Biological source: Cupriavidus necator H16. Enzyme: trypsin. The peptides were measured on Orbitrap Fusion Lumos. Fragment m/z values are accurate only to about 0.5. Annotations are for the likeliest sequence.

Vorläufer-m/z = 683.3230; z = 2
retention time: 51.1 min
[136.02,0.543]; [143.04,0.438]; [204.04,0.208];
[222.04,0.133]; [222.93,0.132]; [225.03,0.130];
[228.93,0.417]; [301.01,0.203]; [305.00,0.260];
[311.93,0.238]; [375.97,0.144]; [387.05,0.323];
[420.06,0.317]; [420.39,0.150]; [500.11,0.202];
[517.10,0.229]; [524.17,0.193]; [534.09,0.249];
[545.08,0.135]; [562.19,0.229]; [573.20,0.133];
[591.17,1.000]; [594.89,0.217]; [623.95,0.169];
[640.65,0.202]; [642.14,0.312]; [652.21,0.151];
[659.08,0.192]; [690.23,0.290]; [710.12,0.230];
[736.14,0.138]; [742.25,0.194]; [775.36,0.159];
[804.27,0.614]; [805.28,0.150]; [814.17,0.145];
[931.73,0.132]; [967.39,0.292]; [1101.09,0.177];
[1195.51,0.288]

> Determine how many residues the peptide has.
Number of residues: 13.

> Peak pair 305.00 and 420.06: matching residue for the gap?
For a gap of 115.06, the match is aspartate (D), with residue mass 115.03.

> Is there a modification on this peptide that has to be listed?
No, there is none to report.

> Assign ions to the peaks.
136.02 → imm. Y
143.04 → a2
204.04 → y2
305.00 → y3
420.06 → y4
517.10 → y5-17
534.09 → y5
545.08 → b5-17
562.19 → b5
573.20 → y6-18
591.17 → y6
690.23 → y7
775.36 → b7
804.27 → y8
805.28 → y8 13C
967.39 → y9
1195.51 → y11

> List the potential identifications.
GLNNYNVGNDTGK
Chance of being right: 0.99

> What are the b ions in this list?
b5 and b7.

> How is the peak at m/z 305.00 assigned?
The signal at m/z 305.00 corresponds to y3, namely the last 3 residues (TGK), charge 1+.

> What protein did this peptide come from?
Pilus assembly protein (H16_A0977, Q0KD01), residues 97 to 109; number of other genes with the same peptide: 1.

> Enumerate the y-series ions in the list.
y2, y3, y4, y5, y6, y7, y8, y9 and y11.